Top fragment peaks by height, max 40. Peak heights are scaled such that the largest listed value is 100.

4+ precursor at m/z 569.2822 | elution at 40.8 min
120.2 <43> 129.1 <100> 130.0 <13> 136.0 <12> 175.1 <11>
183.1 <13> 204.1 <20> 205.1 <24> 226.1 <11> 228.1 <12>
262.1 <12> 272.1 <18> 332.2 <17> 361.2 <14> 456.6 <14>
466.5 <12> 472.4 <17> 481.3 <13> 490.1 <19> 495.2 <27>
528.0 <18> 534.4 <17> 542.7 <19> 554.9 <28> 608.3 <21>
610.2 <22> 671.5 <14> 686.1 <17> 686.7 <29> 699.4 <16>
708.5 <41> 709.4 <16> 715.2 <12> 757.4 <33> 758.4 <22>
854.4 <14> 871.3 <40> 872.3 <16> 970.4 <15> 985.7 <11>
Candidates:
- FGVQTDRVDQSAVNFDYKGK (confidence 99%)
Molecular formula: C100H152N28O33
Backbone bonds with an ion: 9 of 19
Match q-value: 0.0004
Interpreted peaks: 120.2 -> F immonium | 129.1 -> y1-H2O | 136.0 -> Y immonium | 204.1 -> y2 | 205.1 -> b2 | 332.2 -> y3 | 495.2 -> y4 | 608.3 -> b11-H2O++ | 610.2 -> y5 | 686.7 -> y12++ | 757.4 -> y6 | 871.3 -> y7 | 872.3 -> y7 iso1 | 970.4 -> y8

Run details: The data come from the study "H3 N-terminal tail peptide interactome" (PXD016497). The sample analysed here came from Xenopus laevis. Conditions of this sample: material: egg extract; extract: biotinylated H3.3 N-terminal tail peptide pull-down, streptavidin beads. Digestion protease: trypsin. The mass spectrometer used was Orbitrap Fusion, with HCD as the fragmentation method. Fragments were measured at unit resolution, so match them within 0.5 m/z.